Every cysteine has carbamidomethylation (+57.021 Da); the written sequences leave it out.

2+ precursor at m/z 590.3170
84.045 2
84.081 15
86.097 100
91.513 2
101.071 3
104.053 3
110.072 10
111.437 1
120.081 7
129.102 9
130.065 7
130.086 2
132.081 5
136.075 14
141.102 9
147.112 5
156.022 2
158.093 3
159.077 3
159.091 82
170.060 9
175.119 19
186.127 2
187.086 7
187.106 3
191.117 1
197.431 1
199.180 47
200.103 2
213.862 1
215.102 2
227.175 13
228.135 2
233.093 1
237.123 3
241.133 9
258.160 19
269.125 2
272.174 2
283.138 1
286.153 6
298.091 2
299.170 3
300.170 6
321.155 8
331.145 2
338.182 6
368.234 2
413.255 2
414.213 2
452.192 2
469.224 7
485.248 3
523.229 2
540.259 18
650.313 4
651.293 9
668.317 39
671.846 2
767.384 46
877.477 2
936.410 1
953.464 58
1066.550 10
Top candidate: ILWVQAMYR - 99%
Mods: none
Precursor error: -6.4 ppm
Cleavages seen: 8 of 8
Fragment annotation:
84.045 → imm. Q-17
86.097 → imm. L/I
101.071 → imm. Q
104.053 → imm. M
136.075 → imm. Y
158.093 → y1-17
159.091 → imm. W
175.119 → y1
199.180 → a2
200.103 → int QA
227.175 → b2
228.135 → int VQ
258.160 → int WV-28
272.174 → int LW-28
286.153 → int WV
299.170 → int VQA
300.170 → int LW
321.155 → y2-17
331.145 → int QAM
338.182 → y2
413.255 → b3
414.213 → int WVQ
452.192 → y3-17
469.224 → y3
485.248 → int WVQA
523.229 → y4-17
540.259 → y4
651.293 → y5-17
668.317 → y5
767.384 → y6
953.464 → y7
1066.550 → y8

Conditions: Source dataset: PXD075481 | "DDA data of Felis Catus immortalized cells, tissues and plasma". Species of origin: Felis catus. Sample details: material: brain tissue; health: healthy. The digest was prepared with trypsin. The peptide ions were fragmented by HCD; the mass spectrometer was Q Exactive HF.